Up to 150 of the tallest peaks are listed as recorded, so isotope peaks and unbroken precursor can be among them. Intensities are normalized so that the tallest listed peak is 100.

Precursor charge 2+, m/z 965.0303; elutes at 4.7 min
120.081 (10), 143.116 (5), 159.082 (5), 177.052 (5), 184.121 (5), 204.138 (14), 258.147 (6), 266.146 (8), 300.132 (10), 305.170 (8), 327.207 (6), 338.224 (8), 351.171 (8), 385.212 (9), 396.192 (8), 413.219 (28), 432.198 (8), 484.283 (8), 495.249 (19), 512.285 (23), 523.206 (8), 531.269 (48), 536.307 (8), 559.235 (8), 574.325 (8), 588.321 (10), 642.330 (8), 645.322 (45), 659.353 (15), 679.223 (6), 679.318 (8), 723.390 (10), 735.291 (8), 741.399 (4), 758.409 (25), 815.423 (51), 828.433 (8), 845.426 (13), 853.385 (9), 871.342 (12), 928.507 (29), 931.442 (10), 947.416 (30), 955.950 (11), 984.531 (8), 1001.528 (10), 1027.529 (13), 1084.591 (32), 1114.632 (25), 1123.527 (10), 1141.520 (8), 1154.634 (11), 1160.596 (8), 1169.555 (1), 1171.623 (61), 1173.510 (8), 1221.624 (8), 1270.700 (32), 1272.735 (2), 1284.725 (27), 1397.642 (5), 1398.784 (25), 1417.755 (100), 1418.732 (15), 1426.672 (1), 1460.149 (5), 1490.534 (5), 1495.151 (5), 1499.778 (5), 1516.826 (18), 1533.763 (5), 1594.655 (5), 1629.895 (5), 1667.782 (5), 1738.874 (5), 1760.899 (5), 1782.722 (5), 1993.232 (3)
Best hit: ANNLVFVSGVLGLNPETGK (confident, 99%)
Explained intensity: 66% | Bonds covered: 11 of 18 | Observed mass: 1928.046 Da | Order not fixed by the main ion series: A1-N3, G9-V10, G12-L13, P15-T17, G18-K19
Explained peaks: {"1417.755": "y14", "1171.623": "y12", "815.423": "y8", "531.269": "y5", "645.322": "y6", "1084.591": "y11", "1270.700": "y13", "928.507": "y9", "413.219": "b4", "1284.725": "b13", "1114.632": "b11", "1398.784": "b14", "758.409": "b7", "512.285": "b5", "495.249": "b5-NH3", "1516.826": "y15", "659.353": "b6", "204.138": "y2", "1154.634": "b12-NH3", "1001.528": "b10", "120.081": "F immonium", "300.132": "b3", "484.283": "a5", "984.531": "b10-NH3", "642.330": "b6-NH3", "396.192": "b4-NH3", "828.433": "b8-NH3", "1629.895": "y16", "1499.778": "y15-NH3", "741.399": "b7-NH3"}

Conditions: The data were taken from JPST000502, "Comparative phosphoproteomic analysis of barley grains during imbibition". Embryos from imbibed half-grains were extracted in 8 M urea, digested with Lys-C and trypsin, and SDB-XC desalted. Phosphopeptides were enriched by HAMMOC titania tips and analysed by LC-MS/MS on a TripleTOF 5600. Sample details: organism: Hordeum vulgare; strain: Golden Promise; material: embryo; extract: phosphopeptide enrichment (HAMMOC, titania). Peptides were produced with trypsin as the protease. The mass spectrometer was TripleTOF 5600.